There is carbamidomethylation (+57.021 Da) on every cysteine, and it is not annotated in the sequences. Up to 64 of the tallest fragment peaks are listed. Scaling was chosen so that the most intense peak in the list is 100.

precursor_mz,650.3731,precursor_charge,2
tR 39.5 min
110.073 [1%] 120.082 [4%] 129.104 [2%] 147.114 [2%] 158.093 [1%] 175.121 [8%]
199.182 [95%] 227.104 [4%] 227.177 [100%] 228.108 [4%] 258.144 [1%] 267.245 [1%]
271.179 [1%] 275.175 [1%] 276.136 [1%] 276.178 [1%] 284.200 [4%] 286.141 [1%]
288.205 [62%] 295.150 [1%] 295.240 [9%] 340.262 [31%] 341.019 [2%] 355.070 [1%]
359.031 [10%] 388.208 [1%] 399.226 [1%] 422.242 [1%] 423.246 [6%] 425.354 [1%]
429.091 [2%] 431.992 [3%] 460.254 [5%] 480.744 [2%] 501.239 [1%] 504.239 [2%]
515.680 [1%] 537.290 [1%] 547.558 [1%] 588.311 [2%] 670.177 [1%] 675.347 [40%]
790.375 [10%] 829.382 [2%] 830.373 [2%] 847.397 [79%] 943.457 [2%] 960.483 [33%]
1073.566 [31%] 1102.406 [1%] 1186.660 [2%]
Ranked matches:
* IILLGDSQGDLR 99%
Modifications: none; Formula: C56H98N16O19; Calculated mass: 1298.7194 Da; Intensity explained: 88%; Protein match: Cytosolic 5'-nucleotidase 3A (NT5C3A, Q9H0P0); Organism: Homo sapiens; Stretches of unproven order: G9-D10
Annotated peaks:
| m/z | ion |
|---|---|
| 158.093 | y1-NH3 |
| 175.121 | y1 |
| 199.182 | a2 |
| 227.177 | b2 |
| 271.179 | y2-NH3 |
| 284.200 | LLG internal |
| 286.141 | LGD internal |
| 288.205 | y2 |
| 340.262 | b3 |
| 399.226 | LLGD internal |
| 460.254 | y4 |
| 480.744 | y9 2+ |
| 537.290 | y10 2+ |
| 588.311 | y5 |
| 675.347 | y6 |
| 790.375 | y7 |
| 829.382 | y8-H2O |
| 830.373 | y8-NH3 |
| 847.397 | y8 |
| 943.457 | y9-NH3 |
| 960.483 | y9 |
| 1073.566 | y10 |
| 1186.660 | y11 |

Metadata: The sample was taken from Homo sapiens. The fragments were produced by HCD.